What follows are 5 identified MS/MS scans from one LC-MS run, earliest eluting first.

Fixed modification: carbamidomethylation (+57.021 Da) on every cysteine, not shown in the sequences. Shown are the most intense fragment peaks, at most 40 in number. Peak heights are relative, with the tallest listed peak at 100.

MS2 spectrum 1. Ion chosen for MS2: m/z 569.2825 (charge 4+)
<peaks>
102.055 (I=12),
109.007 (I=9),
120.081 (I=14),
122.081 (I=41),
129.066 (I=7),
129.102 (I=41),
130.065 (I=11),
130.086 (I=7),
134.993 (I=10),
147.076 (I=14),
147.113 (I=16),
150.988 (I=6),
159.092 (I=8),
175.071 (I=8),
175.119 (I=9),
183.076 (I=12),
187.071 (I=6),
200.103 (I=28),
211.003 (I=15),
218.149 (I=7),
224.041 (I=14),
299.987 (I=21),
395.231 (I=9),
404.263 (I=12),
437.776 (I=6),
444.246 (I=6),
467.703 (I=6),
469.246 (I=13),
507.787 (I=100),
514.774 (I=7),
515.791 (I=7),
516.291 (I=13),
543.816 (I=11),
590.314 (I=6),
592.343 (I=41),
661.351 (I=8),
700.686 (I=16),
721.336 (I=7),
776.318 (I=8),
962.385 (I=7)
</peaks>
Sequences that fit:
  SSSERNDWEPPDKKVDTRK - probable
Elemental formula: C95H152N30O35
Bonds covered: 7 of 18
Protein's organism: Homo sapiens
Labelled peaks: 147.113 y1; 404.263 y3; 437.776 y7^2+; 543.816 y9^2+; 592.343 y10^2+; 395.231 y10^3+; 700.686 y17^3+; 175.071 b2; 776.318 b7; 129.102 y1-18; 130.086 y1-17; 147.076 a2; 444.246 KVDT internal; 102.055 immonium E; 159.092 immonium W

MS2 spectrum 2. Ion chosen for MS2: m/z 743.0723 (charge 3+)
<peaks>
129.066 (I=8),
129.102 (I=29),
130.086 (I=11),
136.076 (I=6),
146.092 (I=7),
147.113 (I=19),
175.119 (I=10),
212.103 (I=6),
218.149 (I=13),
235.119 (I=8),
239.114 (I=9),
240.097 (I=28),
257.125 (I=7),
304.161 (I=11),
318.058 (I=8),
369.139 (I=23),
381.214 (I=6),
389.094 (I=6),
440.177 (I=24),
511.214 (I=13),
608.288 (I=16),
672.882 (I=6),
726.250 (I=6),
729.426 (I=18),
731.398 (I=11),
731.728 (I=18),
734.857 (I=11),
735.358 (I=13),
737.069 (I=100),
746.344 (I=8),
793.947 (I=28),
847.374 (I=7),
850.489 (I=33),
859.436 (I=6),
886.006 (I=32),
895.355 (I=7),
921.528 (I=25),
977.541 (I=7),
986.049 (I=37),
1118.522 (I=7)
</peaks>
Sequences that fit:
  QQEAALELEELKKKREER - secure
Elemental formula: C94H163N29O33
Bonds covered: 9 of 17
Protein's organism: Homo sapiens
Labelled peaks: 175.119 y1; 304.161 y2; 672.882 y10^2+; 729.426 y11^2+; 793.947 y12^2+; 850.489 y13^2+; 886.006 y14^2+; 921.528 y15^2+; 986.049 y16^2+; 257.125 b2; 977.541 y16-17^2+; 239.114 b2-18; 240.097 b2-17; 369.139 b3-17; 440.177 b4-17; 511.214 b5-17; 737.069 precursor-18^3+

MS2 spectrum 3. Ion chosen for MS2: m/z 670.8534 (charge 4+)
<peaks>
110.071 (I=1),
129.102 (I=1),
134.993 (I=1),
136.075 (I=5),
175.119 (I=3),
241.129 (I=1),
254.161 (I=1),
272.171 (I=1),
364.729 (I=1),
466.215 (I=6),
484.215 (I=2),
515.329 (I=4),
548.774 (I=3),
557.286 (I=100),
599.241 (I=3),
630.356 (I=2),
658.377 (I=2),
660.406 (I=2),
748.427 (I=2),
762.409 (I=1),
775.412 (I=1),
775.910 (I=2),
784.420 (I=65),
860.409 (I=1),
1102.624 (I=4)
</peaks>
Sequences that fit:
  TRVFAVVITDGRHDPRDDDLNLR - probable
Elemental formula: C114H186N38O37
Bonds covered: 7 of 22
Protein's organism: Homo sapiens
Labelled peaks: 175.119 y1; 515.329 y4; 630.356 y5; 860.409 y7; 557.286 y9^2+; 1102.624 b10; 658.377 b12^2+; 784.420 b14^2+; 548.774 y9-17^2+; 241.129 b2-17; 775.412 b14-18^2+; 775.910 b14-17^2+; 254.161 PR internal; 466.215 DGRH internal; 484.215 DPRD internal; 599.241 PRDDD internal; 110.071 immonium H

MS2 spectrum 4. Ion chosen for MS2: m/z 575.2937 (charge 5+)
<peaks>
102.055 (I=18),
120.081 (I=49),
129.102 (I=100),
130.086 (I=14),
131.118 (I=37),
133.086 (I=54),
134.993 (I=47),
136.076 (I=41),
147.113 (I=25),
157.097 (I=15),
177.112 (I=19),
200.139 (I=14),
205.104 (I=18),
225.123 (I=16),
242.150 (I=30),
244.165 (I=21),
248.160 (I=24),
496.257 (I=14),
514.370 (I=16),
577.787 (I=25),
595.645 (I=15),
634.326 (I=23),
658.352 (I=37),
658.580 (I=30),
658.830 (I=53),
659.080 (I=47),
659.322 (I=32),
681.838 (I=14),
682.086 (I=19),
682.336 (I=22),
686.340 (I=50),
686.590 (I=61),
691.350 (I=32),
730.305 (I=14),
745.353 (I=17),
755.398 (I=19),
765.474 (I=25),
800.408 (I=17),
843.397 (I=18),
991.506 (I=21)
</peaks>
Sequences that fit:
  LQTMKEELDFQKNIYSEELRETK - probable
Elemental formula: C125H202N32O43S
Bonds covered: 10 of 22
Protein's organism: Homo sapiens
Labelled peaks: 147.113 y1; 248.160 y2; 991.506 y8; 496.257 y8^2+; 577.787 y9^2+; 634.326 y10^2+; 691.350 y11^2+; 755.398 y12^2+; 595.645 y14^3+; 800.408 y19^3+; 242.150 b2; 682.336 b11^2+; 129.102 y1-18; 130.086 y1-17; 225.123 b2-17; 843.397 b7-17; 102.055 immonium E; 120.081 immonium F; 136.076 immonium Y

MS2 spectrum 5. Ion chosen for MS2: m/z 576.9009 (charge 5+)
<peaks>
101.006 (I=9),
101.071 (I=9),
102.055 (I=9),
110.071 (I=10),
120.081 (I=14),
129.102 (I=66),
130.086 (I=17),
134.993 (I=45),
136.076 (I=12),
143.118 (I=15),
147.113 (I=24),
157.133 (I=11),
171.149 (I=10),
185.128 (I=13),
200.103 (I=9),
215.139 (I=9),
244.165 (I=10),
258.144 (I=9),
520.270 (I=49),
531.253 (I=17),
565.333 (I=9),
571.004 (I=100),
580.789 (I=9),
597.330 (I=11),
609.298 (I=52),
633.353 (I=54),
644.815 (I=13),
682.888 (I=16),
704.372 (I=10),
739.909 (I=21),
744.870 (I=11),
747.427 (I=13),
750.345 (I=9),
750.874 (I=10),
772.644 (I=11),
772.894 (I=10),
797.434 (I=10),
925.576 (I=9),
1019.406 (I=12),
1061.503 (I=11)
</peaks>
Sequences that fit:
  VVDHFGRLDILVNNAGVNNEKNWEK - probable
Elemental formula: C127H198N38O39
Bonds covered: 10 of 24
Protein's organism: Homo sapiens
Labelled peaks: 147.113 y1; 704.372 y5; 1061.503 y8; 531.253 y8^2+; 580.789 y9^2+; 609.298 y10^2+; 644.815 y11^2+; 520.270 b9^2+; 633.353 b11^2+; 682.888 b12^2+; 739.909 b13^2+; 129.102 y1-18; 130.086 y1-17; 258.144 y2-18; 750.345 y13-17^2+; 171.149 a2; 102.055 immonium E; 110.071 immonium H; 120.081 immonium F

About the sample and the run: Derived from Homo sapiens. Conditions of this sample: run type: fraction series; material: ureter tissue; clinical group: healthy; extract: whole tissue protein extract, OFFGel isoelectric focusing prefractionation, tryptic digest; method: Q Exactive, 120 min reversed-phase gradient, DDA; fraction: OFFGel fraction 5. The peptides come from proteins digested with trypsin. Precursors were fragmented using HCD.